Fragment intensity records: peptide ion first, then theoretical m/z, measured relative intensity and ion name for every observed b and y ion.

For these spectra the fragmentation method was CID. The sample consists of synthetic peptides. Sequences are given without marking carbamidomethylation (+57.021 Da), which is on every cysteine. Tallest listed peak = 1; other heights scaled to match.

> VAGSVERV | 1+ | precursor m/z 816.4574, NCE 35
mz:274.1874 int:0.05 "y2"; mz:315.1663 int:0.01 "b4"; mz:414.2347 int:0.01 "b5"; mz:589.3304 int:0.01 "y5"; mz:646.3519 int:0.04 "y6"; mz:699.3784 int:0.17 "b7"; mz:717.3890 int:1.00 "y7"

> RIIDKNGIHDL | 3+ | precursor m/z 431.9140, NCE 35
mz:132.1019 int:0.08 "y1"; mz:247.1288 int:0.25 "y2"; mz:270.1924 int:0.05 "b2"; mz:313.7029 int:0.04 "b5++"; mz:334.6718 int:0.16 "y6++"; mz:370.7243 int:0.10 "b6++"; mz:383.2765 int:0.40 "b3"; mz:384.1878 int:0.18 "y3";
mz:398.7192 int:0.23 "y7++"; mz:399.2350 int:0.26 "b7++"; mz:455.7771 int:0.04 "b8++"; mz:497.2718 int:0.08 "y4"; mz:498.3035 int:0.47 "b4"; mz:512.7747 int:0.01 "y9++"; mz:524.3065 int:0.53 "b9++"; mz:554.2933 int:0.30 "y5";
mz:569.3168 int:0.01 "y10++"; mz:581.8200 int:1.00 "b10++"; mz:626.3984 int:0.31 "b5"; mz:668.3362 int:0.21 "y6"

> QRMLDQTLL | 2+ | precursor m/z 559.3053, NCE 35
mz:245.1860 int:0.08 "y2"; mz:285.1670 int:0.01 "b2"; mz:346.2336 int:0.02 "y3"; mz:386.6922 int:0.01 "b6++"; mz:416.2075 int:0.01 "b3"; mz:437.2160 int:0.18 "b7++"; mz:474.2922 int:0.05 "y4"; mz:493.7580 int:1.00 "b8++";
mz:495.2761 int:0.04 "y8++"; mz:529.2915 int:0.07 "b4"; mz:589.3192 int:0.02 "y5"; mz:644.3185 int:0.06 "b5"; mz:702.4033 int:0.03 "y6"; mz:772.3770 int:0.07 "b6"; mz:833.4437 int:0.02 "y7"; mz:873.4247 int:0.15 "b7";
mz:986.5088 int:0.06 "b8"

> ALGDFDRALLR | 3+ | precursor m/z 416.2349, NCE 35
mz:185.1284 int:0.07 "b2"; mz:445.7640 int:0.02 "y7++"; mz:531.7881 int:1.00 "y9++"; mz:588.3302 int:0.02 "y10++"

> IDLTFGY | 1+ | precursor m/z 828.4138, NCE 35
mz:342.2024 int:0.06 "b3"; mz:386.1711 int:0.18 "y3"; mz:443.2500 int:0.34 "b4"; mz:487.2187 int:0.28 "y4"; mz:590.3184 int:1.00 "b5"; mz:600.3028 int:0.20 "y5"; mz:647.3399 int:0.49 "b6"; mz:715.3297 int:0.03 "y6"

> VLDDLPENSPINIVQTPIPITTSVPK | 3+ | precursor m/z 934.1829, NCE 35
mz:328.1867 int:0.04 "b3"; mz:421.7527 int:0.03 "y8++"; mz:430.2660 int:0.03 "y4"; mz:443.2137 int:0.12 "b4"; mz:478.2948 int:0.03 "y9++"; mz:526.8212 int:0.07 "y10++"; mz:531.3137 int:0.01 "y5"; mz:556.2977 int:0.41 "b5";
mz:577.3450 int:0.07 "y11++"; mz:632.3614 int:0.13 "y6"; mz:641.3743 int:0.09 "y12++"; mz:653.3505 int:0.04 "b6"; mz:690.9085 int:0.06 "y13++"; mz:747.4505 int:0.06 "y14++"; mz:782.3931 int:0.01 "b7"; mz:804.4720 int:0.13 "y15++";
mz:842.4982 int:0.40 "y8"; mz:861.0140 int:0.15 "y16++"; mz:896.4360 int:0.22 "b8"; mz:909.5404 int:0.25 "y17++"; mz:953.0564 int:0.12 "y18++"; mz:955.5823 int:0.07 "y9"; mz:983.4680 int:0.09 "b9"; mz:1010.0779 int:0.06 "y19++";
mz:1052.6350 int:1.00 "y10"; mz:1074.5991 int:0.06 "y20++"; mz:1080.5208 int:0.03 "b10"; mz:1123.1256 int:0.68 "y21++"; mz:1153.6827 int:0.31 "y11"; mz:1179.6676 int:0.04 "y22++"; mz:1193.6049 int:0.21 "b11"; mz:1237.1810 int:0.06 "y23++";
mz:1281.7413 int:0.22 "y12"; mz:1294.6946 int:0.06 "y24++"; mz:1307.6478 int:0.06 "b12"; mz:1380.8097 int:0.03 "y13"; mz:1420.7318 int:0.09 "b13"; mz:1519.8003 int:0.07 "b14"; mz:1647.8589 int:0.04 "b15"; mz:1721.0208 int:0.03 "y16";
mz:1748.9065 int:0.09 "b16"

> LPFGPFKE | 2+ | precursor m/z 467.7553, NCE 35
mz:148.0604 int:0.04 "y1"; mz:211.1441 int:0.09 "b2"; mz:260.6419 int:0.02 "y4++"; mz:276.1554 int:0.04 "y2"; mz:358.2125 int:0.07 "b3"; mz:362.6869 int:0.18 "y6++"; mz:394.2287 int:0.02 "b7++"; mz:411.2133 int:1.00 "y7++";
mz:415.2340 int:0.04 "b4"; mz:423.2238 int:0.02 "y3"; mz:520.2766 int:0.11 "y4"; mz:577.2980 int:0.19 "y5"; mz:659.3552 int:0.12 "b6"; mz:724.3665 int:0.33 "y6"; mz:787.4501 int:0.13 "b7"; mz:821.4192 int:0.14 "y7"

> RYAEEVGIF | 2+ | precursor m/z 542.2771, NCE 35
mz:166.0863 int:0.13 "y1"; mz:279.1703 int:0.02 "y2"; mz:336.1918 int:0.04 "y3"; mz:403.1956 int:0.10 "b7++"; mz:435.2602 int:0.04 "y4"; mz:459.7376 int:1.00 "b8++"; mz:520.2514 int:0.06 "b4"; mz:649.2940 int:0.03 "b5";
mz:748.3624 int:0.12 "b6"; mz:805.3839 int:0.25 "b7"; mz:918.4680 int:0.53 "b8"

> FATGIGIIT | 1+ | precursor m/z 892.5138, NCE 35
mz:377.1819 int:0.02 "b4"; mz:490.2660 int:0.12 "b5"; mz:516.3392 int:0.02 "y5"; mz:547.2875 int:0.16 "b6"; mz:573.3607 int:0.07 "y6"; mz:660.3715 int:0.83 "b7"; mz:674.4083 int:0.26 "y7"; mz:745.4454 int:0.26 "y8";
mz:773.4556 int:1.00 "b8"

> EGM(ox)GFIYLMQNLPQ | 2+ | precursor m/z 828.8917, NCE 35
mz:244.1292 int:0.21 "y2"; mz:334.1067 int:0.01 "b3"; mz:357.2133 int:0.09 "y3"; mz:471.2562 int:0.03 "y4"; mz:538.1966 int:0.07 "b5"; mz:599.3148 int:0.21 "y5"; mz:651.2807 int:0.16 "b6"; mz:730.3552 int:0.30 "y6";
mz:814.3440 int:0.25 "b7"; mz:843.4393 int:0.13 "y7"; mz:927.4280 int:0.22 "b8"; mz:1006.5026 int:0.33 "y8"; mz:1058.4685 int:0.28 "b9"; mz:1119.5867 int:0.05 "y9"; mz:1186.5271 int:0.05 "b10"; mz:1266.6552 int:0.01 "y10";
mz:1300.5701 int:0.09 "b11"; mz:1413.6542 int:1.00 "b12"; mz:1510.7069 int:0.13 "b13"

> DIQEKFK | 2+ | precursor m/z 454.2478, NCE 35
mz:147.1128 int:0.05 "y1"; mz:229.1183 int:0.19 "b2"; mz:276.1630 int:0.04 "y4++"; mz:294.1812 int:0.16 "y2"; mz:340.1923 int:0.18 "y5++"; mz:357.1768 int:0.09 "b3"; mz:396.7343 int:0.81 "y6++"; mz:422.2762 int:0.89 "y3";
mz:486.2195 int:0.10 "b4"; mz:551.3188 int:0.41 "y4"; mz:614.3144 int:0.04 "b5"; mz:679.3774 int:1.00 "y5"; mz:761.3828 int:0.18 "b6"

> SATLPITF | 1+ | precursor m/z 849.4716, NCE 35
mz:267.1339 int:0.06 "y2"; mz:373.2082 int:0.02 "b4"; mz:380.2180 int:0.01 "y3"; mz:470.2609 int:0.03 "b5"; mz:477.2708 int:1.00 "y4"; mz:583.3450 int:0.14 "b6"; mz:590.3548 int:0.10 "y5"; mz:684.3926 int:0.27 "b7";
mz:691.4025 int:0.08 "y6"; mz:762.4396 int:0.03 "y7"

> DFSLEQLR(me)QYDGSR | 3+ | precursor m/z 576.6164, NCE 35
mz:175.1190 int:0.01 "y1"; mz:263.1026 int:0.10 "b2"; mz:319.1725 int:0.03 "y3"; mz:350.1347 int:0.04 "b3"; mz:363.1643 int:0.01 "y6++"; mz:434.1994 int:0.05 "y4"; mz:448.2227 int:0.11 "y7++"; mz:463.2187 int:0.02 "b4";
mz:502.2640 int:0.11 "b8++"; mz:504.7647 int:0.03 "y8++"; mz:566.2933 int:0.07 "b9++"; mz:568.7940 int:0.08 "y9++"; mz:592.2613 int:0.01 "b5"; mz:597.2627 int:0.04 "y5"; mz:633.3153 int:0.16 "y10++"; mz:647.8250 int:0.05 "b10++";
mz:689.8573 int:0.19 "y11++"; mz:705.3384 int:0.02 "b11++"; mz:720.3199 int:0.02 "b6"; mz:725.3213 int:0.15 "y6"; mz:733.8492 int:1.00 "b12++"; mz:833.4039 int:0.02 "b7"

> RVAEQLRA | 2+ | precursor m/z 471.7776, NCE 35
mz:228.6319 int:0.03 "b4++"; mz:246.1561 int:0.02 "y2"; mz:256.1768 int:0.03 "b2"; mz:292.6612 int:0.03 "b5++"; mz:308.6743 int:0.01 "y5++"; mz:327.2139 int:0.10 "b3"; mz:344.1928 int:0.02 "y6++"; mz:349.2032 int:0.02 "b6++";
mz:359.2401 int:0.08 "y3"; mz:393.7271 int:0.12 "y7++"; mz:427.2538 int:1.00 "b7++"; mz:456.2565 int:0.34 "b4"; mz:487.2987 int:0.30 "y4"; mz:584.3151 int:0.23 "b5"; mz:616.3413 int:0.03 "y5"; mz:687.3784 int:0.14 "y6";
mz:697.3992 int:0.16 "b6"; mz:786.4468 int:0.18 "y7"; mz:853.5002 int:0.01 "b7"